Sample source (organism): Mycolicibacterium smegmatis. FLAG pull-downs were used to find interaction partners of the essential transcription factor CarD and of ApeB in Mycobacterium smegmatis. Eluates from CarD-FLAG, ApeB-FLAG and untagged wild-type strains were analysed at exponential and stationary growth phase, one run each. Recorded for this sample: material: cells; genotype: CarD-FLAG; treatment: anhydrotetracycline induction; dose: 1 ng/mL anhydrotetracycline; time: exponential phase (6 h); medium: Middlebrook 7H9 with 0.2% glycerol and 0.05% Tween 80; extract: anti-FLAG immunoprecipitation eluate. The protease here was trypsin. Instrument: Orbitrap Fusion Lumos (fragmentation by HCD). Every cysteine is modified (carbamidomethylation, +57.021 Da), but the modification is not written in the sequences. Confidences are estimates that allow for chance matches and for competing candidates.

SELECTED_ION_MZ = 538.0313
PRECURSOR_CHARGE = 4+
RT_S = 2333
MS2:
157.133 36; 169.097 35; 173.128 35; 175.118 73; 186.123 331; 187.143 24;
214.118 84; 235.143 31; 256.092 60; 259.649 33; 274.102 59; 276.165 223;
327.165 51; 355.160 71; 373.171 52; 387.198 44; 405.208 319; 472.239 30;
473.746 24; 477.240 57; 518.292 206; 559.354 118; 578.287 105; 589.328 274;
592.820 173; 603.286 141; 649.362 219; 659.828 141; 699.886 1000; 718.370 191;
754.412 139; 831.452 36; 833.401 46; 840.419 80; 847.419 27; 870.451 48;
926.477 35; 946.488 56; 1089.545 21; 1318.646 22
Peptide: GDTVVYPHHGAALIEAIETR (prob. 0.99)
Chemical formula: C95H149N27O30 | Precursor mass error: -0.1 ppm | Matched intensity: 42% | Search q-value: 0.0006 | Source protein: RNA polymerase-binding transcription factor CarD (carD, A0R561) | Taxon: Mycolicibacterium smegmatis | Observed mass: 2148.096 Da | Order taken from the database: G1-T3, Y6-A12
Peaks accounted for:
mz,ion
405.208,y3
589.328,y5
276.165,y2
518.292,y4
718.370,y6
659.828,b13^2+
603.286,b12^2+
175.118,y1
355.160,b4-H2O
256.092,b3-H2O
274.102,b3
373.171,b4
387.198,y3-H2O
831.452,y7
259.649,y4^2+
472.239,b5
1318.646,b13